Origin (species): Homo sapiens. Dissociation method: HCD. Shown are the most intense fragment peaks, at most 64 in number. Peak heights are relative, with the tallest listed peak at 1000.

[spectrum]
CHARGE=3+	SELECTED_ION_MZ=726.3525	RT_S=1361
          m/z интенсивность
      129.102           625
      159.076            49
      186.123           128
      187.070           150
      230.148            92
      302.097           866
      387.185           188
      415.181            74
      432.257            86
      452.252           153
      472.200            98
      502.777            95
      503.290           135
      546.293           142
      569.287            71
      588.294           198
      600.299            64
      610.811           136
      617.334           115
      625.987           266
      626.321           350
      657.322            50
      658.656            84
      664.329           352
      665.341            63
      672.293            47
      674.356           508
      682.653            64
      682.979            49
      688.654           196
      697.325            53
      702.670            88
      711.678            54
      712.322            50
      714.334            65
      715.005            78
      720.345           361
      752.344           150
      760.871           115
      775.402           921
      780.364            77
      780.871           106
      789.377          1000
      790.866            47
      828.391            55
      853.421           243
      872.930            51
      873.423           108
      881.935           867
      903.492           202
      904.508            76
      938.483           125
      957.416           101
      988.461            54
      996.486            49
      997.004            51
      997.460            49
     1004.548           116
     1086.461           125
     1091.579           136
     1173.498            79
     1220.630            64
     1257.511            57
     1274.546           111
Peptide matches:
* ADDLGKGGNEESTKTGNAGSRL | 0.99
Calculated mass: 2176.0356 Da; Mass error: +0.0 ppm; Backbone bonds with an ion: 18 of 21; Species: Homo sapiens; Observed mass: 2176.036 Da; Stretches of unproven order: G19-L22
Fragment annotation:
432.26 y4
503.29 y5
617.33 y6
674.36 y7
775.40 y8
903.49 y9
452.25 y9²⁺
1004.55 y10
502.78 y10²⁺
1091.58 y11
546.29 y11²⁺
1220.63 y12
610.81 y12²⁺
760.87 y15²⁺
789.38 y16²⁺
853.42 y17²⁺
881.94 y18²⁺
938.48 y19²⁺
625.99 y19³⁺
664.33 y20³⁺
702.67 y21³⁺
187.07 b2
302.10 b3
415.18 b4
472.20 b5
600.30 b6
657.32 b7
714.33 b8
828.39 b9
957.42 b10
1086.46 b11
1173.50 b12
1274.55 b13
752.34 b15²⁺
780.87 b16²⁺
780.36 y16-H2O²⁺
872.93 y18-H2O²⁺
873.42 y18-NH3²⁺
697.33 b8-NH3
1257.51 b13-NH3
159.08 a2
387.19 a4
720.35 p-H2O³⁺
186.12 int(GK)
230.15 int(TK)
626.32 y19³⁺+i